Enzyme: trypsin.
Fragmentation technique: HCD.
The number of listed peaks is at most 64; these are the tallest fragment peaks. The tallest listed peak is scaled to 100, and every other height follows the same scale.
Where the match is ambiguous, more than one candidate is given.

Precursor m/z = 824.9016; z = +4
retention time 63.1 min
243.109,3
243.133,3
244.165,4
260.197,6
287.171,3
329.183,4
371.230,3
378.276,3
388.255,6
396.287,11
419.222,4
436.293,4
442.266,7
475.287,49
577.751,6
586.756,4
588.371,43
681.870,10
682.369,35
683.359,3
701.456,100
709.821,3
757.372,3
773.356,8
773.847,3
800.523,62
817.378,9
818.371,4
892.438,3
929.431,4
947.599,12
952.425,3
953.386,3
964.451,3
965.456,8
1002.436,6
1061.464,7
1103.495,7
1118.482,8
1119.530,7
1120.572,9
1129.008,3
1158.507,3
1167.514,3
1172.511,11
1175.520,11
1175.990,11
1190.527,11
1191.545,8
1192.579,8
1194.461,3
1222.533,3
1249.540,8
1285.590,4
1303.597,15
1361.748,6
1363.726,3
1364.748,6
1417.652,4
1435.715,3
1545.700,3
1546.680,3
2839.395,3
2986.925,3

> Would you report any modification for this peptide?
Yes: deamidation on N7.

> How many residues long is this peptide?
32 residues.

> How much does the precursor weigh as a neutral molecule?
Taking the proton mass 1.00728 off the m/z and then multiplying by 4 gives 3295.577 Da.

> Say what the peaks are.
243.11 (NQ internal), 243.13 (b2), 260.20 (y2), 329.18 (ISQ internal), 371.23 (y3-NH3), 388.26 (y3), 442.27 (LISQ internal), 475.29 (y4), 586.76 (b12-H2O²⁺), 588.37 (y5), 701.46 (y6), 757.37 (b7), 773.36 (b15²⁺), 800.52 (y7), 929.43 (b9), 947.60 (y8), 1103.50 (b11), 1118.48 (b23²⁺), 1172.51 (b12-H2O), 1190.53 (b12), 1285.59 (b13-H2O), 1303.60 (b13), 1417.65 (b14), 1545.70 (b15)

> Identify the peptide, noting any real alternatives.
LESKPSN[+0.9840]GDSSSINQSADSGGTDNFVLISQLK [0.99]

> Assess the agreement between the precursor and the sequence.
Since the calculated m/z is 824.8996, the error works out to +2.5 ppm.

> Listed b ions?
b2, b7, b9, b11, b12, b13, b14, b15 and b23.

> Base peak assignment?
The signal at m/z 701.456 corresponds to y6, namely the last 6 residues (LISQLK), charge 1+.